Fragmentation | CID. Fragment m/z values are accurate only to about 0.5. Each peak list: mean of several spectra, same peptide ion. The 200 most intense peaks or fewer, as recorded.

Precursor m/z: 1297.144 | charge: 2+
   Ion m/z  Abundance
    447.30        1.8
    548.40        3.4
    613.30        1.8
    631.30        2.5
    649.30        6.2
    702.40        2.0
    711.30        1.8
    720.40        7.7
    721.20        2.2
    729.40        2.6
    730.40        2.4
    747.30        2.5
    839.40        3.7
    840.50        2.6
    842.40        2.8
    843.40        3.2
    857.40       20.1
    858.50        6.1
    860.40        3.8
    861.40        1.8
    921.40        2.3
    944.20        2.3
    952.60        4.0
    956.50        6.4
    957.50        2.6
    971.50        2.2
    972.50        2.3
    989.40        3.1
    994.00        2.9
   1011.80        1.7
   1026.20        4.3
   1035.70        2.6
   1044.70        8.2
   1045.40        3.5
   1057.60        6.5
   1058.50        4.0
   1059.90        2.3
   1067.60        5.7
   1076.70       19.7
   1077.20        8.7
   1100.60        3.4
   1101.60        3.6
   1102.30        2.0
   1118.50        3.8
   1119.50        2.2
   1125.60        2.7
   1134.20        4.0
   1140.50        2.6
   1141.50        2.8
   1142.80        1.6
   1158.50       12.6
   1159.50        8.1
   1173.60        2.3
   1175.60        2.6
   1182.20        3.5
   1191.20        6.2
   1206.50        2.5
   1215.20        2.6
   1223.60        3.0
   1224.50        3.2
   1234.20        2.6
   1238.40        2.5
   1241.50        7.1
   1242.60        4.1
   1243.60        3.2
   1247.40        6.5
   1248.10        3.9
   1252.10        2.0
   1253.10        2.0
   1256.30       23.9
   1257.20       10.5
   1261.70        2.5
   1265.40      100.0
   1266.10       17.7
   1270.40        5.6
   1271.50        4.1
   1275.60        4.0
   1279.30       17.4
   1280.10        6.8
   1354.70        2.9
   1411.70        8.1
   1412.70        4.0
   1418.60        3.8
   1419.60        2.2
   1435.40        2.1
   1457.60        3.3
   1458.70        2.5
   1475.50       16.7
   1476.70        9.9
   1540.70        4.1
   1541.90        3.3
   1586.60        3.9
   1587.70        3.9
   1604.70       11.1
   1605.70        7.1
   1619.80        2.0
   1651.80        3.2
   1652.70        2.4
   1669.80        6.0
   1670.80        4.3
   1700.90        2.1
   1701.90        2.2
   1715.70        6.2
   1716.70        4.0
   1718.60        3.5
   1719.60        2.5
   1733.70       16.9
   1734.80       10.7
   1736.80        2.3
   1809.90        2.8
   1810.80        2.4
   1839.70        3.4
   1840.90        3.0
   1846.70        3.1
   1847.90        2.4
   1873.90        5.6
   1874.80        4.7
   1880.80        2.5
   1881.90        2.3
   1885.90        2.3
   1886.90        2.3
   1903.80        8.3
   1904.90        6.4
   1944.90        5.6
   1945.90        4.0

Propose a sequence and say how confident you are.
VINDTFGIEEGLM(+15.99)TTVHATTATQK
Probability correct: 99%

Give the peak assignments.
y4 (447.30) | y6 (649.30) | y7 (720.40) | y8 (857.40) | y9 (956.50) | y10 (1057.60) | y11 (1158.50) | y14 (1475.50) | y15 (1604.70) | y16 (1733.70) | y18 (1903.80) | y20^2 (1076.70) | b7 (747.30) | b8 (860.40) | b9 (989.40) | b10 (1118.50) | b11 (1175.60) | b16 (1736.80) | b17 (1873.90) | b18 (1944.90) | y6-18 (631.30) | y8-18 (839.40) | y11-18 (1140.50) | y11-17 (1141.50) | y14-18 (1457.60) | y15-18 (1586.60) | y16-18 (1715.70) | y18-18 (1885.90) | b8-18 (842.40) | b8-17 (843.40) | y8-18 isotope (840.50) | y8 isotope (858.50) | b8 isotope (861.40) | y9 isotope (957.50) | y10 isotope (1058.50) | b10 isotope (1119.50) | y11 isotope (1159.50) | y14 isotope (1476.70) | y15 isotope (1605.70) | y16 isotope (1734.80) | b17 isotope (1874.80) | y18 isotope (1904.90) | b18 isotope (1945.90)

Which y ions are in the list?
y4, y6, y7, y8, y9, y10, y11, y14, y15, y16, y18 and y20.

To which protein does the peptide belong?
Glyceraldehyde-3-phosphate dehydrogenase 2 (gpd3, O43026), residues 163 to 186 (other genes whose proteins hold it: 1).

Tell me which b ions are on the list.
b7, b8, b9, b10, b11, b16, b17 and b18.

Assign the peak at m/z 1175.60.
Peak at m/z 1175.60, assigned b11: the first 11 residues (VINDTFGIEEG), charge 1+.